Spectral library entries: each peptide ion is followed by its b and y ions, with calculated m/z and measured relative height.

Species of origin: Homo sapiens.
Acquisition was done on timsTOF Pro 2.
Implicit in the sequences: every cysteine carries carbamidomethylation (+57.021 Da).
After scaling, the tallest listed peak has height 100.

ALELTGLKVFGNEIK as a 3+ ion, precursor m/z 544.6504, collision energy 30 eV
314.171[71](b3)  552.824[15](y10(2+))  560.304[32](y5)  565.334[20](b11(2+))  603.348[43](y11(2+))
659.890[45](y12(2+))  707.372[91](y6)  724.411[100](y13(2+))  806.441[75](y7)  934.536[18](y8)

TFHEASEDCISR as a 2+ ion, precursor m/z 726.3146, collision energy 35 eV
386.182[63](b3)  515.225[41](b4)  535.266[66](y4)  586.262[37](b5)  650.293[14](y5)
779.335[25](y6)  866.367[39](y7)  937.404[100](y8)  1066.447[46](y9)  1077.394[8](b9)
1203.506[51](y10)

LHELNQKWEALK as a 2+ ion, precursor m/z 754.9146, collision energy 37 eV
251.150[100](b2)  331.234[84](y3)  380.193[73](b3)  460.277[31](y4)  493.277[32](b4)
607.320[27](b5)  646.356[22](y5)  735.378[51](b6)  774.451[22](y6)  902.509[44](y7)
1016.552[51](y8)  1049.553[36](b8)  1129.636[37](y9)  1178.595[39](b9)  1249.632[24](b10)
1258.679[45](y10)  1362.716[10](b11)

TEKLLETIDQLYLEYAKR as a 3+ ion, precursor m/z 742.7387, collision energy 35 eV
231.098[41](b2)  303.214[21](y2)  359.193[50](b3)  374.251[70](y3)  390.224[41](y6(2+))
408.229[70](b7(2+))  471.756[35](y7(2+))  472.277[80](b4)  522.285[78](b9(2+))  528.298[22](y8(2+))
537.314[9](y4)  585.361[71](b5)  586.314[51](b10(2+))  592.327[51](y9(2+))  642.856[31](b11(2+))
649.841[47](y10(2+))  666.357[93](y5)  706.383[48](y11(2+))  714.403[14](b6)  724.388[46](b12(2+))
756.906[63](y12(2+))  779.441[91](y6)  780.930[44](b13(2+))  815.451[49](b7)  821.428[20](y13(2+))
845.451[9](b14(2+))  877.970[48](y14(2+))  928.535[13](b8)  934.512[29](y15(2+))  942.504[100](y7)
998.559[9](y16(2+))  1043.562[21](b9)  1055.588[34](y8)  1171.620[47](b10)  1183.647[23](y9)
1284.705[20](b11)  1298.674[9](y10)  1447.768[66](b12)  1641.848[11](y13)

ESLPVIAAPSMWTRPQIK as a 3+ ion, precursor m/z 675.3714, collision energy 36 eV
330.166[19](b3)  427.219[16](b4)  464.772[28](y7(2+))  485.308[29](y4)  573.808[29](y9(2+))
622.334[100](y10(2+))  641.409[26](y5)  657.853[38](y11(2+))  693.372[12](y12(2+))  742.457[19](y6)
749.914[12](y13(2+))  799.448[56](y14(2+))  847.974[36](y15(2+))  928.536[6](y7)  1059.577[14](y8)
1146.609[28](y9)  1243.662[60](y10)  1314.699[16](y11)  1385.736[48](y12)  1498.820[7](y13)

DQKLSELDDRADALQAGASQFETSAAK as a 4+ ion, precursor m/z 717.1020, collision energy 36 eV
485.272[89](b4)  572.304[31](b5)  606.309[39](y6)  693.828[100](b12(2+))  729.347[50](b13(2+))
753.378[39](y7)  785.889[34](b14(2+))  968.468[65](y9)  1096.527[14](y11)

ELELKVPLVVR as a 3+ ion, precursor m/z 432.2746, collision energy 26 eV
243.134[31](b2)  274.187[18](y2)  372.177[24](b3)  373.256[58](y3)  485.261[7](b4)
486.340[47](y4)  583.387[73](y10(2+))  583.393[100](y5)  682.461[34](y6)  810.556[46](y7)
923.640[45](y8)

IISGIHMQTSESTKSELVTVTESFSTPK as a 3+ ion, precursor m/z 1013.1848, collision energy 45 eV
227.175[30](b2)  244.166[89](y2)  345.213[32](y3)  432.245[14](y4)  484.313[14](b5)
621.372[55](b6)  666.346[47](y6)  752.412[86](b7)  800.904[13](b15(2+))  826.941[29](y15(2+))
865.425[53](b16(2+))  880.471[41](b8)  896.436[14](y8)  920.981[41](y17(2+))  921.967[29](b17(2+))
971.501[32](b18(2+))  981.519[36](b9)  995.504[13](y9)  1022.025[100](b19(2+))  1096.552[83](y10)
1143.571[50](y21(2+))  1195.620[13](y11)  1197.593[13](b11)  1209.091[51](y22(2+))  1277.621[13](y23(2+))
1284.625[92](b12)  1347.171[50](b25(2+))  1406.189[45](y26(2+))

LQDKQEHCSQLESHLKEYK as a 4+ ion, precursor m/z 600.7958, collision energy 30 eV
242.150[15](b2)  284.160[68](y4(2+))  310.176[35](y2)  357.177[25](b3)  439.219[53](y3)
520.235[30](b8(2+))  567.314[83](y4)  613.330[27](b5)  637.841[100](y10(2+))  680.398[27](y5)
681.357[31](y11(2+))  792.360[75](b13(2+))  817.457[12](y6)  904.489[28](y7)  958.452[49](y15(2+))
1033.531[12](y8)  1039.463[14](b8)  1146.615[14](y9)  1521.737[14](y12)

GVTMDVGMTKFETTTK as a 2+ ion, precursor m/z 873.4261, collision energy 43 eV
248.160[92](y2)  258.145[40](b3)  349.208[43](y3)  389.185[69](b4)  450.256[63](y4)
504.212[71](b5)  579.298[18](y5)  603.281[38](b6)  660.302[15](b7)  726.367[43](y6)
854.462[55](y7)  892.390[66](b9)  955.509[80](y8)  1020.485[57](b10)  1086.550[71](y9)
1143.571[100](y10)  1167.554[52](b11)  1242.640[60](y11)  1296.596[94](b12)  1357.667[40](y12)
1397.644[69](b13)  1488.707[15](y13)  1589.755[17](y14)

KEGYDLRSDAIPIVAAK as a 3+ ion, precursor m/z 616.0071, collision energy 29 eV
297.132[100](b5(2+))  449.274[44](y9(2+))  475.241[96](b8(2+))  492.790[40](y10(2+))  593.257[18](b5)
706.341[53](b6)  897.540[88](y9)  949.474[98](b8)  984.572[19](y10)

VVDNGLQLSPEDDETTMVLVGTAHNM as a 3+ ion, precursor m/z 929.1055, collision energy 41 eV
314.171[37](b3)  401.160[32](y3)  536.768[34](y10(2+))  598.320[32](b6)  630.266[75](y6)
726.378[15](b7)  729.335[100](y7)  842.419[16](y8)  926.494[40](b9)  930.411[50](y17(2+))
941.487[56](y9)  1274.623[15](y12)  1382.643[16](b13)

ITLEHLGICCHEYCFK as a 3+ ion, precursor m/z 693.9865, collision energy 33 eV
294.181[19](y2)  328.223[19](b3)  382.719[10](b7(2+))  439.261[9](b8(2+))  442.192[39](y6(2+))
454.212[59](y3)  457.266[9](b4)  519.276[42](b9(2+))  522.207[31](y7(2+))  594.325[39](b5)
602.223[63](y8(2+))  617.275[48](y4)  658.765[73](y9(2+))  667.821[59](b11(2+))  687.275[67](y10(2+))
707.409[55](b6)  732.342[23](b12(2+))  743.817[47](y11(2+))  746.318[43](y5)  764.430[11](b7)
812.347[59](y12(2+))  813.874[54](b13(2+))  876.868[43](y13(2+))  877.514[54](b8)  883.377[39](y6)
893.889[100](b14(2+))  933.410[9](y14(2+))  983.934[49](y15(2+))  1037.545[11](b9)  1043.407[21](y7)
1197.575[39](b10)  1203.438[28](y8)  1316.522[10](y9)  1373.544[34](y10)  1486.628[30](y11)

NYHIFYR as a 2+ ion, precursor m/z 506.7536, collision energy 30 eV
338.182[7](y2)  415.172[7](b3)  485.251[100](y3)  528.257[52](b4)  598.335[15](y4)
735.394[66](y5)